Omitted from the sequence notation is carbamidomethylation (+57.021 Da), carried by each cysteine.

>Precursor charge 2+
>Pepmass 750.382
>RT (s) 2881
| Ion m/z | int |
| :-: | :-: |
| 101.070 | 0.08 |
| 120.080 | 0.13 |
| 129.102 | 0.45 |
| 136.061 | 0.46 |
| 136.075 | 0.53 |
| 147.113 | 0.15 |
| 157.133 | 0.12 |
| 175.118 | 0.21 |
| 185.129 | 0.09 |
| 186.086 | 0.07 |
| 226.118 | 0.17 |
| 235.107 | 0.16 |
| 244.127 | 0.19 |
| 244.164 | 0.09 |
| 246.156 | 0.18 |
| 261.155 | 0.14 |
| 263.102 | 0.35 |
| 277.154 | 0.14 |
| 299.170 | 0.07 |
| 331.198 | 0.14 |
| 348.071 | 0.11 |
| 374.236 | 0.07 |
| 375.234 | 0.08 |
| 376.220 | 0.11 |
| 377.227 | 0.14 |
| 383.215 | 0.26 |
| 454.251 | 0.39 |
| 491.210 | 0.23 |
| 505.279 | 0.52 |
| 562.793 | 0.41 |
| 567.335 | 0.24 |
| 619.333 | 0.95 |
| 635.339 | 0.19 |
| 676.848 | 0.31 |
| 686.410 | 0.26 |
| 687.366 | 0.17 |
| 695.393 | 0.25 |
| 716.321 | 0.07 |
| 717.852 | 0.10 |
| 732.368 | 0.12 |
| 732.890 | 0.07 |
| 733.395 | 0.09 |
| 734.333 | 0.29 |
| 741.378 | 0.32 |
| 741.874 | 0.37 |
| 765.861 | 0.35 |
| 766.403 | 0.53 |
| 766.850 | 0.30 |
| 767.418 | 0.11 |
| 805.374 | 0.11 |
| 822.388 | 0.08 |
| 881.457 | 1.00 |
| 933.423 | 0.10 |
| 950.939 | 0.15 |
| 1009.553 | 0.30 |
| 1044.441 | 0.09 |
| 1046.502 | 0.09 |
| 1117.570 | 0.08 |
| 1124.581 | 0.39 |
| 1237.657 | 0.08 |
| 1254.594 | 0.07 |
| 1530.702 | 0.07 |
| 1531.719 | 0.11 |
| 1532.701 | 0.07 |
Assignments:
* 881.457 = y8
* 619.333 = y11²⁺
* 505.279 = y9²⁺
* 562.793 = y10²⁺
* 1124.581 = y10
* 454.251 = y4
* 741.874 = parent-NH3²⁺
* 263.102 = b2
* 741.378 = parent-H2O²⁺
* 676.848 = y12²⁺
* 1009.553 = y9
* 734.333 = b6
* 383.215 = y3
* 695.393 = y6
* 567.335 = y5
* 491.210 = b4
* 175.118 = y1
* 244.127 = internal DK
* 246.156 = y2
* 235.107 = a2
* 120.080 = immonium F
* 157.133 = internal IA-CO
* 805.374 = b7
* 933.423 = b8
* 1046.502 = b9
* 185.129 = internal IA
* 1237.657 = y11
* 101.070 = immonium Q
* 716.321 = b6-H2O
* 1254.594 = b11
Candidates:
1) FDIDKDAQIAHAR | very strong, 99%
Modifications: none
Intensity explained: 58%
Bond coverage: 12 of 12
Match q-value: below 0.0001
Observed mass: 1498.749 Da

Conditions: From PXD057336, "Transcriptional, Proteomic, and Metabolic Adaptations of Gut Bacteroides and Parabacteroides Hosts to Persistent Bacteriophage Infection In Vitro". Digest: trypsin. Mass spectrometer: Orbitrap Exploris 480. Fragmentation method: HCD.